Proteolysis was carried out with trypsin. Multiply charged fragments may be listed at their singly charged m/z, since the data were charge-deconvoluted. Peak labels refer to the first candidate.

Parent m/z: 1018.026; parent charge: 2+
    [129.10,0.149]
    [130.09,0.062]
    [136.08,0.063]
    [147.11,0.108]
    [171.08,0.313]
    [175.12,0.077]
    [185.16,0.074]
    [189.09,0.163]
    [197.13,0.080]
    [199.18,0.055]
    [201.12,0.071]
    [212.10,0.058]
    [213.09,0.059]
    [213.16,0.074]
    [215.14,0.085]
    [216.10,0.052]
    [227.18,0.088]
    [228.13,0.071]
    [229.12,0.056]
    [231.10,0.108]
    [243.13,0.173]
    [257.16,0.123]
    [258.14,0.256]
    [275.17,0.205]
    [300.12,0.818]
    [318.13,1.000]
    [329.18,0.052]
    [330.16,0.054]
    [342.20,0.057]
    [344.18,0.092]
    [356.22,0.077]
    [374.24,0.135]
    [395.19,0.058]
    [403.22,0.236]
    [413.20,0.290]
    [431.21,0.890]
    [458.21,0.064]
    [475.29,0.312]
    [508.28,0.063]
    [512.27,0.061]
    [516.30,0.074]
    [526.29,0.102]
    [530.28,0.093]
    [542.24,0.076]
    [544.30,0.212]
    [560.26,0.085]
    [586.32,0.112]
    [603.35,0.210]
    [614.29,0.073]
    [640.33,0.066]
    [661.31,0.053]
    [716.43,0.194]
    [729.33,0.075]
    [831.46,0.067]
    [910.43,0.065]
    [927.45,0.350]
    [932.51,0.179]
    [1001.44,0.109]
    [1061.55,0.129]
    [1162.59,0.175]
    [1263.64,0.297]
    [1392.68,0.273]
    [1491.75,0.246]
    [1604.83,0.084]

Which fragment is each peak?
147.11	y1
275.17	y2
374.24	y3
475.29	y4
603.35	y5
716.43	y6
831.46	y7
932.51	y8
1061.55	y9
1162.59	y10
1263.64	y11
1392.68	y12
1491.75	y13
1604.83	y14
189.09	b2
318.13	b3
431.21	b4
544.30	b5
129.10	y1-H2O
130.09	y1-NH3
257.16	y2-H2O
258.14	y2-NH3
586.32	y5-NH3
171.08	b2-H2O
300.12	b3-H2O
413.20	b4-H2O
526.29	b5-H2O
403.22	a4
516.30	a5
185.16	internal IV-CO
199.18	internal II-CO
201.12	internal TV
213.09	internal TE-H2O
213.16	internal IV
215.14	internal EI-CO
227.18	internal II
228.13	internal VQ
229.12	internal VE
231.10	internal TE
243.13	internal EI
329.18	internal QTV
330.16	internal VET
342.20	internal IVE
344.18	internal TEI
356.22	internal EII

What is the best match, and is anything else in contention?
STEIIVETTETDIQTVQK (confidence 0.99)